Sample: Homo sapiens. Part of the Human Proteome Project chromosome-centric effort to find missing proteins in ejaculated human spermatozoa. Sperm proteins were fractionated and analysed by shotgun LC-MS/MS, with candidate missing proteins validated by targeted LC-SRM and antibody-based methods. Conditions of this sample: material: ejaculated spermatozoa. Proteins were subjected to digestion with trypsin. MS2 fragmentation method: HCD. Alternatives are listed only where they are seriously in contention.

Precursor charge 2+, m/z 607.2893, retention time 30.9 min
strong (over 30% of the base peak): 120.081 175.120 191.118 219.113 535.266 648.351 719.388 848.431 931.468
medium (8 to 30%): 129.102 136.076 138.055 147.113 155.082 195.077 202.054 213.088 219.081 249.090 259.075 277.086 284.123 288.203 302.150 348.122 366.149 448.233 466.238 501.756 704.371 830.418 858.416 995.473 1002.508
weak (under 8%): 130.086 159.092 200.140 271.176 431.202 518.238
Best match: FAM[Oxidation]EALSC[Carbamidomethyl]IR
Confidence in the match: high, 99%
Alternatives: nothing close
PTMs: oxidation on M3 and carbamidomethylation on C8
Chemical formula: C51H84N14O16S2
Calculated mass: 1212.5631 Da
Share of listed intensity explained: 81%
Source protein: Dynein axonemal heavy chain 8 (DNAH8, Q96JB1)
Position in protein: 1121-1130
Species: Homo sapiens
Measured neutral mass: 1212.564 Da
Peak labels: 120.081 (Imm-F), 175.120 (y1), 191.118 (a2), 219.081 (internal-AM[Oxidation]), 219.113 (b2), 249.090 (internal-M[Oxidation]E-CO), 259.075 (internal-M[Oxidation]E-H2O), 271.176 (y2-NH3), 277.086 (internal-M[Oxidation]E), 288.203 (y2), 302.150 (b3-CH4SO), 348.122 (internal-AM[Oxidation]E), 366.149 (b3), 448.233 (y3), 518.238 (y4-NH3), 535.266 (y4), 648.351 (y5), 719.388 (y6), 830.418 (y7-H2O), 848.431 (y7), 931.468 (y8-CH4SO), 995.473 (y8), 1002.508 (y9-CH4SO)